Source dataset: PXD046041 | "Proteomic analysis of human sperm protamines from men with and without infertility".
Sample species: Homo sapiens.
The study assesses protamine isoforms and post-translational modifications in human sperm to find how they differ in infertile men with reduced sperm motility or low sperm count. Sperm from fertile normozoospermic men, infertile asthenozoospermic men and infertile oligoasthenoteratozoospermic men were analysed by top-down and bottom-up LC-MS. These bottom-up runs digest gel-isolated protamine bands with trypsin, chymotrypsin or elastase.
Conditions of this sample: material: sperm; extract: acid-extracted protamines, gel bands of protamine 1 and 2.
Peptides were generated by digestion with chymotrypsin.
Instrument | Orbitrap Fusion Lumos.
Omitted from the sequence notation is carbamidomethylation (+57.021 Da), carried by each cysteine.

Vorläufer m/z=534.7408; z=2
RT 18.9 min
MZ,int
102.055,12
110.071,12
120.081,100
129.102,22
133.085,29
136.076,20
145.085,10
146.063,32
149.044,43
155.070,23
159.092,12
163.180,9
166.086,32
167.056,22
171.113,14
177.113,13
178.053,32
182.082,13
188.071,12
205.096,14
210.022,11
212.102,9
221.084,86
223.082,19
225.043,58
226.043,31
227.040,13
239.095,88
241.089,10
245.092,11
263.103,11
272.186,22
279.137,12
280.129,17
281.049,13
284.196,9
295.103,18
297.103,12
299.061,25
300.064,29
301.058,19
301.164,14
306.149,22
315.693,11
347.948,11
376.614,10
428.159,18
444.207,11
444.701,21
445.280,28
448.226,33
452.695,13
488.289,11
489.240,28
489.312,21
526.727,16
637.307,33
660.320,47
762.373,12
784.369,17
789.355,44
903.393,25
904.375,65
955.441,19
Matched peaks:
- 102.055: imm(E)
- 120.081: imm(F)
- 166.086: y1+
- 263.103: y2-NH3+
- 280.129: y2+
- 301.164: b3+
- 448.226: b4+
- 660.320: b6+
- 789.355: b7+
- 903.393: b8+
Leading candidate: GSRFPDENF
Estimated probability: 99%
PTMs: none | Chemical formula: C47H65N13O16 | Precursor error: -0.2 ppm | Matched intensity: 22% | Protein match: Peptidyl-prolyl cis-trans isomerase F, mitochondrial (PPIF, P30405) | Species: Homo sapiens | Neutral mass: 1067.467 Da | Order taken from the database: G1-R3, P5-D6